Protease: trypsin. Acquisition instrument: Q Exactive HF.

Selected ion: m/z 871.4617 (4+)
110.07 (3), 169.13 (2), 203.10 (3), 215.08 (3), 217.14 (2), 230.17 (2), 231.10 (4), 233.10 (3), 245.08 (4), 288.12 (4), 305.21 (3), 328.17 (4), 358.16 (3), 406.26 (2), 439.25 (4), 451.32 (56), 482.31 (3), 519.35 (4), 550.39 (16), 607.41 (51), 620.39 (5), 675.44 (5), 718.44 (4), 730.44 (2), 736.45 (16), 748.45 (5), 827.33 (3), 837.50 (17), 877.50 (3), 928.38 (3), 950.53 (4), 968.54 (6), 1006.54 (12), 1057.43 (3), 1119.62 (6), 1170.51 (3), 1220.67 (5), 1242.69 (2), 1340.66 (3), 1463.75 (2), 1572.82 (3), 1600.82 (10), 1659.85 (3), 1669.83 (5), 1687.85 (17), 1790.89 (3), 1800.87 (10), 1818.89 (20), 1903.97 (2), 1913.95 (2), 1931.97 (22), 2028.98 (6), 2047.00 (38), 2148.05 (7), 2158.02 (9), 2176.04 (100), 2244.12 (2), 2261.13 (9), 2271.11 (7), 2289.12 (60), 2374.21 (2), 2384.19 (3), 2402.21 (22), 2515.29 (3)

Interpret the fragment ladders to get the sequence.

The precursor ion at m/z 871.4617 carries charge 4+, so its neutral mass is 3481.818 Da.

Reading the y ions from the C-terminus, with water plus a proton (19.018) as the start:
y1 451.32: +432.30 = K(+304.21)
y2 550.39: +99.07 = V
y3 607.41: +57.02 = G
y4 736.45: +129.04 = E
y5 837.50: +101.05 = T
y6 968.54: +131.04 = M
Remaining mass between the last y ion and MH+: 2514.28 = a gap (residues unknown)

b-ion ladder, read starting at the N-terminus, from a single proton (1.007):
b1 406.26: +405.25 = T with the terminal +304.21
b2 519.35: +113.09 = L/I
b3 620.39: +101.04 = T
b4 748.45: +128.06 = Q
b5 877.50: +129.05 = E
b6 1006.54: +129.04 = E
b7 1119.62: +113.08 = L/I
b8 1220.67: +101.05 = T
b10 1463.75: +243.08 = tentatively D + Q, or E + N, order unknown
b11 1600.82: +137.07 = H
b12 1687.85: +87.03 = S
b13 1818.89: +131.04 = M
b14 1931.97: +113.08 = L/I
b15 2047.00: +115.03 = D
b16 2176.04: +129.04 = E
b17 2289.12: +113.08 = L/I
b18 2402.21: +113.09 = L/I
b19 2515.29: +113.08 = L/I

The steps fix (tmtpro)-TLTQEELT[243.08]HSMLDELLLMTEGVK(tmtpro), where a mass stands for residues that they leave open. Mass does not tell L from I, so L stands for either.

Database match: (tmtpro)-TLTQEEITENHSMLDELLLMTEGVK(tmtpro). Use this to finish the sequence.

The gap of 243.08 is EN, calculated 243.086.
Calculated mass 3481.818 Da; observed 3481.818 Da.

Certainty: 0.99
Fragment annotation: [(110.07, "H immonium"), (203.10, "internal TE-CO"), (215.08, "internal MT-H2O"), (231.10, "internal TE"), (233.10, "internal MT"), (245.08, "internal DE"), (288.12, "internal TEG"), (305.21, "whole tag"), (358.16, "internal LDE"), (406.26, "b1"), (451.32, "y1"), (519.35, "b2"), (550.39, "y2"), (607.41, "y3"), (620.39, "b3"), (718.44, "y4-H2O"), (730.44, "b4-H2O"), (736.45, "y4"), (748.45, "b4"), (837.50, "y5"), (877.50, "b5"), (950.53, "y6-H2O"), (968.54, "y6"), (1006.54, "b6"), (1119.62, "b7"), (1220.67, "b8"), (1463.75, "b10"), (1572.82, "a11"), (1600.82, "b11"), (1659.85, "a12"), (1669.83, "b12-H2O"), (1687.85, "b12"), (1790.89, "a13"), (1800.87, "b13-H2O"), (1818.89, "b13"), (1903.97, "a14"), (1913.95, "b14-H2O"), (1931.97, "b14"), (2028.98, "b15-H2O"), (2047.00, "b15"), (2148.05, "a16"), (2158.02, "b16-H2O"), (2176.04, "b16"), (2261.13, "a17"), (2271.11, "b17-H2O"), (2289.12, "b17"), (2374.21, "a18"), (2384.19, "b18-H2O"), (2402.21, "b18"), (2515.29, "b19")]